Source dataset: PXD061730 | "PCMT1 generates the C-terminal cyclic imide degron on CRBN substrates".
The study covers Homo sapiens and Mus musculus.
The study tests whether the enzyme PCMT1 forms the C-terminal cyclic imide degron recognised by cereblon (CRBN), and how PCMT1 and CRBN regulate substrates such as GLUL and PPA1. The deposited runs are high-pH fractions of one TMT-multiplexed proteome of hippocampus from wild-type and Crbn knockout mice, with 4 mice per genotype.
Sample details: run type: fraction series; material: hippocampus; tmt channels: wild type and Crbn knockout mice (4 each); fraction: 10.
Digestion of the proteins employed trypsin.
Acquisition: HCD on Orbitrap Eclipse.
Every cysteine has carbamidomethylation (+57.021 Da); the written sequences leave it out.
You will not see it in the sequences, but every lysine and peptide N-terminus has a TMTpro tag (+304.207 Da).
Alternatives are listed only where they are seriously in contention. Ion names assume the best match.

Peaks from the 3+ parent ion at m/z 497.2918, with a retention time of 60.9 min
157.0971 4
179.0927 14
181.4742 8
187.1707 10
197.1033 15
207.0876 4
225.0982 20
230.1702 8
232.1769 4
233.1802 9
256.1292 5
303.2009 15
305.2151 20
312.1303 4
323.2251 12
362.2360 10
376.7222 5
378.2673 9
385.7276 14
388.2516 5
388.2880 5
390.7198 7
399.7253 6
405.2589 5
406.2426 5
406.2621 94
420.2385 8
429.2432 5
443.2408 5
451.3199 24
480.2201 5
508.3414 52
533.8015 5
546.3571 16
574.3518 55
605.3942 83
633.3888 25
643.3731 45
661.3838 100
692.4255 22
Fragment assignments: {"internal SH-CO": 197.1033, "internal SH-H2O": 207.0876, "internal SH": 225.0982, "internal PAS": 256.1292, "y3++": 303.2009, "whole tag": 305.2151, "internal SHS": 312.1303, "a1": 378.2673, "b5-H2O++": 390.7198, "b5++": 399.7253, "y5-H2O++": 406.2426, "b1": 406.2621, "b6++": 443.2408, "y1": 451.3199, "internal PASHS": 480.2201, "y2": 508.3414, "y8-H2O++": 533.8015, "a3": 546.3571, "b3": 574.3518, "y3": 605.3942, "a4": 633.3888, "b4-H2O": 643.3731, "b4": 661.3838, "y4": 692.4255}
Call: TPASHSPGK
Confidence in the match: 99%
Modified residues: only the fixed ones; Formula: C53[13C]14H110N14[15N]4O19; Calculated mass: 1488.8546 Da; Error: -0.7 ppm; Matched intensity: 83%; Protein match: Microtubule-associated tumor suppressor candidate 2 homolog (Mtus2, Q3UHD3); Neutral mass: 1488.854 Da; Order taken from the database: P2-A3